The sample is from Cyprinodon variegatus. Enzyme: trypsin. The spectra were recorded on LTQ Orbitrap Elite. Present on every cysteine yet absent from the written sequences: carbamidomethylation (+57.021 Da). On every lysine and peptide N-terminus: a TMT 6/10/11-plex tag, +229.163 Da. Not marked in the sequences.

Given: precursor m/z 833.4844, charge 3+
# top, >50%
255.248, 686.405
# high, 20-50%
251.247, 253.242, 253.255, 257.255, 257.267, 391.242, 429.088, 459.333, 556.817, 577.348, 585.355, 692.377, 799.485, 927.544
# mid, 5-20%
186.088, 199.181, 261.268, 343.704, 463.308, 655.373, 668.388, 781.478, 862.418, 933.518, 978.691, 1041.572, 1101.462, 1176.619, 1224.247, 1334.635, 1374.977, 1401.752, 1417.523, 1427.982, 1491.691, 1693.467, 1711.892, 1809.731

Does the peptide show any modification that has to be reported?
No reportable modification.

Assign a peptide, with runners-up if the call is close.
{"INGATIQNANILLQIDNSK": "99%"}

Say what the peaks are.
463.308: y2, 577.348: y3, 585.355: b4, 668.388: b5-H2O, 686.405: b5, 692.377: y4, 781.478: b6-H2O, 799.485: b6, 927.544: b7, 933.518: y6